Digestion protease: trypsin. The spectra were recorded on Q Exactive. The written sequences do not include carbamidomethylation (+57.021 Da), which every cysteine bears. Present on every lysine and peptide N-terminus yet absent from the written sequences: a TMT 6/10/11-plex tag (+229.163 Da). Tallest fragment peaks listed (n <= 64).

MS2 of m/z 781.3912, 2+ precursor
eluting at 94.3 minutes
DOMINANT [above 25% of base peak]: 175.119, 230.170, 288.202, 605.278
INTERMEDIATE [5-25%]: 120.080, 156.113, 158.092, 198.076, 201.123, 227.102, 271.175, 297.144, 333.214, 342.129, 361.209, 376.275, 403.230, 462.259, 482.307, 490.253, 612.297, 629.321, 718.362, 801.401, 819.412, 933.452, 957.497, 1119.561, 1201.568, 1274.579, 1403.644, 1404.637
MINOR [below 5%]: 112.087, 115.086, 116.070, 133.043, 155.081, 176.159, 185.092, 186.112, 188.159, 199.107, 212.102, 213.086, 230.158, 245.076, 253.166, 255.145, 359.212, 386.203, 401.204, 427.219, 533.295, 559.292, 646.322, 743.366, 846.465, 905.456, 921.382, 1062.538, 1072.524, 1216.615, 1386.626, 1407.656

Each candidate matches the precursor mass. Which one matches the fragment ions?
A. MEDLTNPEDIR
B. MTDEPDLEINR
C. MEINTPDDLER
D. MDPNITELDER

Best fit: A

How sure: secure
Fragment assignments: 175.119 (y1), 288.202 (y2), 403.230 (y3), 629.321 (y5), 743.366 (y6), 957.497 (y8), 1072.524 (y9), 1201.568 (y10), 361.209 (b1), 490.253 (b2), 605.278 (b3), 718.362 (b4), 819.412 (b5), 933.452 (b6), 1274.579 (b9), 158.092 (y1-NH3), 271.175 (y2-NH3), 386.203 (y3-NH3), 612.297 (y5-NH3), 801.401 (b5-H2O), 333.214 (a1), 462.259 (a2), 905.456 (a6), 199.107 (int. PE-CO), 212.102 (int. NP), 227.102 (int. PE), 245.076 (int. ED), 342.129 (int. PED), 112.087 (immonium R-NH3), 230.170 (cleaved tag)